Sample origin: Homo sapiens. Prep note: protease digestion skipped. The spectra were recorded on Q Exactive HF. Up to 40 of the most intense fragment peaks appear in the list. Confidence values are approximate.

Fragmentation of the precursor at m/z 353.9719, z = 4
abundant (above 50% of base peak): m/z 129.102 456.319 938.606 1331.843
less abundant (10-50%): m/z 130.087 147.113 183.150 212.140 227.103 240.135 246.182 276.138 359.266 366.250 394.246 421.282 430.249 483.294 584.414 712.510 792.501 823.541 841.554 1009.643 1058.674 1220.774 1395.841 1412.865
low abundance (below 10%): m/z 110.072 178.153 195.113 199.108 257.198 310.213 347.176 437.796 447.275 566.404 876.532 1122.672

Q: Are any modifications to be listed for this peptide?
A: Yes, list oxidation on M2.

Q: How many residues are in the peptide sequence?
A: The peptide is 12 residues long.

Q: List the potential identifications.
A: KM[Oxidation]KAPEKKPLVK
Assignment confidence: 99%
Close rivals: none found

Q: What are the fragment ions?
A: 147.113 (y1), 246.182 (y2), 359.266 (y3), 456.319 (y4), 584.414 (y5), 712.510 (y6), 841.554 (y7), 421.282 (y7++), 938.606 (y8), 1009.643 (y9), 276.138 (b2), 129.102 (y1-H2O), 130.087 (y1-NH3), 823.541 (y7-H2O), 1220.774 (y11-CH4SO), 212.140 (b2-CH4SO), 1412.865 (precursor), 199.108 (int(PE-CO)), 227.103 (int(PE)), 257.198 (int(KK)), 310.213 (int(PLV)), 347.176 (int(M[Oxidation]KA)), 483.294 (int(PEKK))